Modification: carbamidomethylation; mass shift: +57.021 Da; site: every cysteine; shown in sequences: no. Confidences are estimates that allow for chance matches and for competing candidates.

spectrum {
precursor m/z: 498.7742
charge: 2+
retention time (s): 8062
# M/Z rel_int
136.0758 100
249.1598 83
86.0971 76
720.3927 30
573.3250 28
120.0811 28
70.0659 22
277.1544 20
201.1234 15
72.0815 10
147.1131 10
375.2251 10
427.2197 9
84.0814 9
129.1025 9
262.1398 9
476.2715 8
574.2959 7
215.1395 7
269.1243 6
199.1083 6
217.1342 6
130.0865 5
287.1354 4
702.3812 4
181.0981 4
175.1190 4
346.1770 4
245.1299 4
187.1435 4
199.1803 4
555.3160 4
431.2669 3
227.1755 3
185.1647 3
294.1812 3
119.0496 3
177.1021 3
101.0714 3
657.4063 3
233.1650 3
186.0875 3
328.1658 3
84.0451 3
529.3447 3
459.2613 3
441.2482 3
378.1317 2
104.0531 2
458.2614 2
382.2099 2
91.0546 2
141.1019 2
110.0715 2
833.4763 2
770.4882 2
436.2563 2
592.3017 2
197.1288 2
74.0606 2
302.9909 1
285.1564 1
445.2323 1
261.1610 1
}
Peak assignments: 70.0659 (imm(P)), 74.0606 (imm(T)), 84.0814 (imm(K-NH3)), 86.0971 (imm(L/I)), 120.0811 (imm(F)), 129.1025 (y1-H2O), 130.0865 (y1-NH3), 136.0758 (imm(Y)), 147.1131 (y1), 181.0981 (int. PT-H2O), 187.1435 (int. TL-CO), 197.1288 (int. TL-H2O), 199.1083 (int. PT), 215.1395 (int. TL), 217.1342 (int. FP-CO), 233.1650 (int. IF-CO), 245.1299 (int. FP), 249.1598 (a2), 261.1610 (int. IF), 262.1398 (y2), 277.1544 (b2), 328.1658 (int. FPT-H2O), 346.1770 (int. FPT), 375.2251 (y3), 427.2197 (int. PTLD), 458.2614 (y4-H2O), 459.2613 (int. IFPT), 476.2715 (y4), 555.3160 (y5-H2O), 573.3250 (y5), 702.3812 (y6-H2O), 720.3927 (y6), 833.4763 (y7)
Candidate: YIFPTLDK 99%
PTMs: none; Formula: C49H73N9O13; Theoretical neutral mass: 995.5328 Da; Error: +1.1 ppm; Bonds covered: 7 of 7; From protein: Rho guanine nucleotide exchange factor 2 (ARHGEF2, Q92974); Protein positions: 510-517; Taxon: Homo sapiens; Residues whose order the peaks leave open: none

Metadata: Taxonomy: Homo sapiens. Sample details: material: cell line; strain: JHOS4. Proteins were subjected to digestion with trypsin. MS2 fragmentation method: HCD.